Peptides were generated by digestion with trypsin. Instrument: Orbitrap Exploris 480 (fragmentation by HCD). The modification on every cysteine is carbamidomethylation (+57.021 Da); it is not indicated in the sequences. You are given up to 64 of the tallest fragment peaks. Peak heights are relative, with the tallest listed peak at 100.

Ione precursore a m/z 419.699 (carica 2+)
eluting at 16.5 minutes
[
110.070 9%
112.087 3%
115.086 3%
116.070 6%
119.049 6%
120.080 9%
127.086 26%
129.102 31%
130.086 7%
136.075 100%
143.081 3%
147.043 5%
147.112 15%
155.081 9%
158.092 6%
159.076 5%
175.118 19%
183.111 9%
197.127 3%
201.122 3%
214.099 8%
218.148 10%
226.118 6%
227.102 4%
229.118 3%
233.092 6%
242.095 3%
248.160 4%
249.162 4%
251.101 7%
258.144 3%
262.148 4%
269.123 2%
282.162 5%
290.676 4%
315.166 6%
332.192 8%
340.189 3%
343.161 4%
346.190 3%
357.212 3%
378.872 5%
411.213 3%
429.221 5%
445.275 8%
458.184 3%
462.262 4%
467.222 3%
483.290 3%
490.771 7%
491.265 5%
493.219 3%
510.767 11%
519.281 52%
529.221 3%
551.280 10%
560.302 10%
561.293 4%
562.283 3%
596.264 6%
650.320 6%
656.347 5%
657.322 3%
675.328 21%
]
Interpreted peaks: 136.075 imm. Y, 129.102 y1-H2O, 675.328 y6, 147.112 y1, 560.302 y5, 218.148 y2, 332.192 y3, 445.275 y4, 130.086 y1-NH3, 251.101 a2, 315.166 y3-NH3, 343.161 internal DLN, 201.122 y2-NH3, 458.184 internal DDLN, 657.322 y6-H2O
Matches:
#1 YDDLNAK (99%)
Modifications: none | Chemical formula: C36H55N9O14 | Intensity explained: 42% | Bond coverage: 6 of 6 | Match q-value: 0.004 | Observed mass: 837.383 Da | Residues the ladder does not order: none